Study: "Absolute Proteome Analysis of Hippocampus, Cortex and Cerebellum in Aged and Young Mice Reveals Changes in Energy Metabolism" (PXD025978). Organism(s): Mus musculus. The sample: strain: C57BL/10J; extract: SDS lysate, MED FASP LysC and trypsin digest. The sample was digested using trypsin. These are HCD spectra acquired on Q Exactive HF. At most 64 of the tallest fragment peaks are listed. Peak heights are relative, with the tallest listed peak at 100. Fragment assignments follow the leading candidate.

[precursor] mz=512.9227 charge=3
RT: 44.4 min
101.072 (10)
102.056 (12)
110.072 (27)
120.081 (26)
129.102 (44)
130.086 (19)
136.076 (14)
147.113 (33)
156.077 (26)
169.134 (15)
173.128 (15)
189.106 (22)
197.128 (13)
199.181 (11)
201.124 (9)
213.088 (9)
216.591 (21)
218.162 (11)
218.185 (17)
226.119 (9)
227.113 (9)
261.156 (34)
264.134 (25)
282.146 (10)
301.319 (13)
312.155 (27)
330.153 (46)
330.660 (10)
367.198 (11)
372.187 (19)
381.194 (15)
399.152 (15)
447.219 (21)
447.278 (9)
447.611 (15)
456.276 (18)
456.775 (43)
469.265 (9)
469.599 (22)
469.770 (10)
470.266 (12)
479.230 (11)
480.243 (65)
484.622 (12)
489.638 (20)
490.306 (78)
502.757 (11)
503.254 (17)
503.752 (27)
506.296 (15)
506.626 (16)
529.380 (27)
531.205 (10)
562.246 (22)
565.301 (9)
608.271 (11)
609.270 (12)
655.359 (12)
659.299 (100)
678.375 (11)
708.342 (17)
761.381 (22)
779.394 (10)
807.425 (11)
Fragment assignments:
102.056 Imm-E
129.102 y(1)-H2O
130.086 y(1)-NH3
147.113 y(1)
169.134 a(2)
197.128 b(2)
261.156 y(2)
312.155 b(3)
330.153 y(6) 2+
367.198 internal-PAPT
372.187 y(3)-H2O
399.152 internal-PDGE
447.219 y(4)
480.243 b(5)
562.246 y(5)
659.299 y(6)
761.381 b(8)-H2O
779.394 b(8)
Match: PVDPAPTTVPDGENK, secure, 99%
Modifications: none | Monoisotopic mass: 1535.7468 Da | Precursor error: -0.3 ppm | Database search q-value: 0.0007 | Order not shown by the fragments: P1-V2, P4-A5, P6-T8, G12-E13